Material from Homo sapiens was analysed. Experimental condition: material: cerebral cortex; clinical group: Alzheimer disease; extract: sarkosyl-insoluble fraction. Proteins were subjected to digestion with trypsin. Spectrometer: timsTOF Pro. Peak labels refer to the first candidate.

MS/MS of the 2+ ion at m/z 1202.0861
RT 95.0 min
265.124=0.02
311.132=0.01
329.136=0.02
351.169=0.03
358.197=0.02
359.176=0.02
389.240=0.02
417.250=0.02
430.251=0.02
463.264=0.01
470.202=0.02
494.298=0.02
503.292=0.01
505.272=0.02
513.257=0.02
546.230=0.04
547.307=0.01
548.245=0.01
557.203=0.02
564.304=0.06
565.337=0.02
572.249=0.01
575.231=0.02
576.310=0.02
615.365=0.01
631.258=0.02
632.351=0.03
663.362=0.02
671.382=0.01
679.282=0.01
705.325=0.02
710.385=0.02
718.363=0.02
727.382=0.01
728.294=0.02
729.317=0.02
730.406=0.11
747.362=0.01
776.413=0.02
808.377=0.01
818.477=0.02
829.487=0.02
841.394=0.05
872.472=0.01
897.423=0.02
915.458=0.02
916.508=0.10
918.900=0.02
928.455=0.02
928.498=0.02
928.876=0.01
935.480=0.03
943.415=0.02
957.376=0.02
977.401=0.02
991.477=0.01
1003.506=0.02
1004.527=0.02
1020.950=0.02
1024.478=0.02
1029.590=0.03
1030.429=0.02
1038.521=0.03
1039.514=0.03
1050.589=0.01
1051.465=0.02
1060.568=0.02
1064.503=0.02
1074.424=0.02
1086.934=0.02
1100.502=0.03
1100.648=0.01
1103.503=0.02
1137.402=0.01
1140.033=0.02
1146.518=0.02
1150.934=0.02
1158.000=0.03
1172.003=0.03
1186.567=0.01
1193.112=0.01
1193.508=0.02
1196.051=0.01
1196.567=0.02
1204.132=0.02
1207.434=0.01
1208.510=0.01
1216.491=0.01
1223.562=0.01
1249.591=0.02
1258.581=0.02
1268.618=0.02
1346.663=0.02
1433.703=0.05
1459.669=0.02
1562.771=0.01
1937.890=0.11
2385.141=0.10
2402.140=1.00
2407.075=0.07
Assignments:
389.240	y3
503.292	y4
730.406	y6
829.487	y7
916.508	y8
1029.590	y9
1100.648	y10
1433.703	y13
1562.771	y14
915.458	y17^2+
631.258	b6
728.294	b7
841.394	b8
1216.491	b11
311.132	b3-18
557.203	b5-17
Plausible peptides: {"AQEAC(pam)GPLEMDSALSVVQNLEK": "99%"}
Modifications: propionamide on C5
Monoisotopic mass: 2402.1458 Da
Precursor mass error: +4.9 ppm
Intensity explained: 16%
Backbone bonds with an ion: 13 of 21
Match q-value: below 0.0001
Protein match: Talin-1 (TLN1, Q9Y490)
Residues: 1041-1062
Organism: Homo sapiens
Observed mass: 2402.158 Da
Stretches of unproven order: A1-C5, M10-D11, V17-Q18, L20-K22